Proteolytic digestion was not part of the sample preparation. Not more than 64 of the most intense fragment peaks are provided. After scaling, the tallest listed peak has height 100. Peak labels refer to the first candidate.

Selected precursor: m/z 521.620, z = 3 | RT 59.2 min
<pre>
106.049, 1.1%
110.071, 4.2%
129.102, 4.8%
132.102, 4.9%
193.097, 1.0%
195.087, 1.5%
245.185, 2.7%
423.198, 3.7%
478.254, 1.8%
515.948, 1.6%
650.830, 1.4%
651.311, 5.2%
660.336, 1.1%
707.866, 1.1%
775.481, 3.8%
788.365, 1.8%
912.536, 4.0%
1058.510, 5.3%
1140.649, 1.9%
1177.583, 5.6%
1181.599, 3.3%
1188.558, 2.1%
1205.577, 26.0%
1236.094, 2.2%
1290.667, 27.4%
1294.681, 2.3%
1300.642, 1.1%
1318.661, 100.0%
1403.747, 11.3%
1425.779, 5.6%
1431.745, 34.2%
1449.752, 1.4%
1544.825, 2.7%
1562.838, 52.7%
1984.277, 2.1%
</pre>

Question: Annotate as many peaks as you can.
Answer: {"132.102": "y1", "245.185": "y2", "775.481": "y6", "912.536": "y7", "1140.649": "y9", "1425.779": "y12", "195.087": "b2", "423.198": "b4", "651.311": "b6", "788.365": "b7", "1058.510": "b9", "1205.577": "b10", "1318.661": "b11", "1431.745": "b12", "1188.558": "b10-NH3", "1300.642": "b11-H2O", "650.830": "b11-H2O++", "707.866": "b12-NH3++", "1177.583": "a10", "1290.667": "a11", "1403.747": "a12", "515.948": "p-NH3+++", "1562.838": "p", "110.071": "immonium H"}

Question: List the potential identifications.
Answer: HGIDLDHNRFLIL
Est. probability: 0.99

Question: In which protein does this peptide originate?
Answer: Structural maintenance of chromosomes protein (SMC4, E1BMZ9), residues 216 to 228.

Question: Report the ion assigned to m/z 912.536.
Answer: That's y7 at m/z 912.536, in other words the last 7 residues (HNRFLIL), charge 1+.